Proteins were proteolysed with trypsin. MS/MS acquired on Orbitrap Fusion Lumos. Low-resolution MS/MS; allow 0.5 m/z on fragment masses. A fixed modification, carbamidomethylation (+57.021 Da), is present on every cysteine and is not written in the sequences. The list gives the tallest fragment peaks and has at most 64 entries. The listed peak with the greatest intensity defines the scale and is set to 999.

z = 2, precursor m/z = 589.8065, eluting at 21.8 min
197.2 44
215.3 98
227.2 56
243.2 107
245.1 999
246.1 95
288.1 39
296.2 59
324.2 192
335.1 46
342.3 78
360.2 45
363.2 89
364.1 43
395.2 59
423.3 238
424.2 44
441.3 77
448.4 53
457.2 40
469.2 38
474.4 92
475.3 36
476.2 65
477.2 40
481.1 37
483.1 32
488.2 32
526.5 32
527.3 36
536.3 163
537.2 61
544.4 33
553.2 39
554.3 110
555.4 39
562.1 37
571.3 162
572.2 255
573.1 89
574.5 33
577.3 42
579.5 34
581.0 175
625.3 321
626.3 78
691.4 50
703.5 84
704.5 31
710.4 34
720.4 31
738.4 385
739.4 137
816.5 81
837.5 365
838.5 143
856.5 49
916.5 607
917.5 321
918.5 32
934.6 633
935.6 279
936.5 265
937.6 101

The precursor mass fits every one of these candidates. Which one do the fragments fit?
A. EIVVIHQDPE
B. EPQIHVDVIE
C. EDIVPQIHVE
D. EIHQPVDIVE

Answer: A

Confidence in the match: 0.99
Fragment matches: 245.1 -> y2; 360.2 -> y3; 488.2 -> y4; 625.3 -> y5; 738.4 -> y6; 837.5 -> y7; 936.5 -> y8; 243.2 -> b2; 342.3 -> b3; 441.3 -> b4; 554.3 -> b5; 691.4 -> b6; 934.6 -> b8; 227.2 -> y2-18; 720.4 -> y6-18; 324.2 -> b3-18; 423.3 -> b4-18; 536.3 -> b5-18; 916.5 -> b8-18; 215.3 -> a2; 581.0 -> p-18^2+; 424.2 -> b4-18 13C; 537.2 -> b5-18 13C; 555.4 -> b5 13C; 626.3 -> y5 13C; 739.4 -> y6 13C; 838.5 -> y7 13C; 917.5 -> b8-18 13C; 935.6 -> b8 13C; 937.6 -> y8 13C